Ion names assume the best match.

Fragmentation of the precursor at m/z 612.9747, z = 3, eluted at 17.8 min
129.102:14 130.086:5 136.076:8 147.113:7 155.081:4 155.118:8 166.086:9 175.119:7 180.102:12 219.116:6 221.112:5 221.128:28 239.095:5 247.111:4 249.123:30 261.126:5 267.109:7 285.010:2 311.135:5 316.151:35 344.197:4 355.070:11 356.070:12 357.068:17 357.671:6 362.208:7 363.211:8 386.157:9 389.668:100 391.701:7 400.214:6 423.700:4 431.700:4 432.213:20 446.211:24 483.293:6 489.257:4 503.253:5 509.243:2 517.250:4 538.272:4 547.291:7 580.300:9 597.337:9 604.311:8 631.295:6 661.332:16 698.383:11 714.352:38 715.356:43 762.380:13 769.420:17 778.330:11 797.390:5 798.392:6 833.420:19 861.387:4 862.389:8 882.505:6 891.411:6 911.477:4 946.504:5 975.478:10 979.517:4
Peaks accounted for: 129.102 (y1-H2O) | 130.086 (y1-NH3) | 147.113 (y1) | 155.081 (int. GP) | 219.116 (int. M[Oxidation]V-CO) | 247.111 (int. M[Oxidation]V) | 261.126 (int. M[Oxidation]I) | 267.109 (b2) | 316.151 (b5²⁺) | 386.157 (b3-H2O) | 389.668 (b6²⁺) | 446.211 (b7²⁺) | 483.293 (y5-CH4SO) | 489.257 (a4) | 517.250 (b4) | 538.272 (b9²⁺) | 547.291 (y5) | 597.337 (y7-CH4SO) | 604.311 (y6) | 631.295 (b5) | 661.332 (y7) | 698.383 (y8-CH4SO) | 762.380 (y8) | 769.420 (y9-CH4SO) | 778.330 (b6) | 833.420 (y9) | 882.505 (y10-CH4SO) | 891.411 (b7) | 946.504 (y10)
Likeliest peptide: HEHINM[Oxidation]ILATGGPGM[Oxidation]VK
Posterior probability: 0.99
Alternative assignments: none close
Calculated mass: 1835.9022 Da
Precursor mass error: +0.0 ppm
Share of listed intensity explained: 51%
Cleavages seen: 11 of 16
From protein: Aldehyde-alcohol dehydrogenase (adhE, B6ENP6)
Residues: 184-200

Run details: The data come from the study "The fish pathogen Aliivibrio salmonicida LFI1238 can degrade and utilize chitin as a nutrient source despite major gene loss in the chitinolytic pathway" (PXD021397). The sample comes from Aliivibrio salmonicida LFI1238. Recorded for this sample: strain: LFI1238; medium: minimal medium with 1% beta-chitin as sole carbon source; time: mid-exponential phase. Digestion was done with trypsin. The instrument in this experiment was Q Exactive; ions were fragmented by HCD.